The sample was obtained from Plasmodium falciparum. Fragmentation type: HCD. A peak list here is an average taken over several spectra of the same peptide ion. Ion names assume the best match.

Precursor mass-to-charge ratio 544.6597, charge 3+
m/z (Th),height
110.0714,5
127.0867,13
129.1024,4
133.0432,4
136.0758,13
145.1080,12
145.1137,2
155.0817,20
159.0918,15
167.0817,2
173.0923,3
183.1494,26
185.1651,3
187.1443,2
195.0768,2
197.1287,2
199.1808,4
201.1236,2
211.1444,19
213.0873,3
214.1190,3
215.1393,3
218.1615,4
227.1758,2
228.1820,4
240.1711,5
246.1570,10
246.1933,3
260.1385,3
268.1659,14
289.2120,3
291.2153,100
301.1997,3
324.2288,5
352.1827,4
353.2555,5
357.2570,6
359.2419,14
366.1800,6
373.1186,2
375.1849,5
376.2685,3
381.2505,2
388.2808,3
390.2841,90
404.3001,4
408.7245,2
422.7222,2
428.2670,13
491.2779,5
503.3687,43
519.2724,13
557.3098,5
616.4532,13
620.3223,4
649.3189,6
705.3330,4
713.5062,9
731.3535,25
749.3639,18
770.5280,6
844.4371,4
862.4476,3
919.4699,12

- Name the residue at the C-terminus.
  K = lysine.

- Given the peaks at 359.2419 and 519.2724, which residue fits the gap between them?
  Observed 160.0305, residue mass 160.0306, matched to cysteine (C) with carbamidomethylation.

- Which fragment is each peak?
  291.2153: y1 | 390.2841: y2 | 503.3687: y3 | 616.4532: y4 | 713.5062: y5 | 357.2570: y5²⁺ | 770.5280: y6 | 246.1570: b1 | 359.2419: b2 | 519.2724: b3 | 749.3639: b5 | 862.4476: b6 | 919.4699: b7 | 731.3535: b5-H2O | 844.4371: b6-H2O | 218.1615: a1 | 491.2779: a3 | 127.0867: GP-CO internal | 155.0817: GP internal | 183.1494: PL-CO internal | 187.1443: TL-CO internal | 197.1287: TL-H2O internal | 199.1808: LI-CO internal | 211.1444: PL internal | 215.1393: TL internal | 227.1758: LI internal | 268.1659: LGP internal | 324.2288: PLI internal | 381.2505: LGPL internal | 133.0432: imm(C(cam)) | 145.1080: intact tag

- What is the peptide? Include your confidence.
  [iTRAQ4plex]-TLC[Carbamidomethyl]ETLGPLIVK[iTRAQ4plex]
Match confidence: 99%
Next best: none close

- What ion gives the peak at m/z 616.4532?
  m/z 616.4532 is identified as y4, representing the last 4 residues (LIVK), charge 1+.

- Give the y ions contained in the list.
  y1, y2, y3, y4, y5 and y6.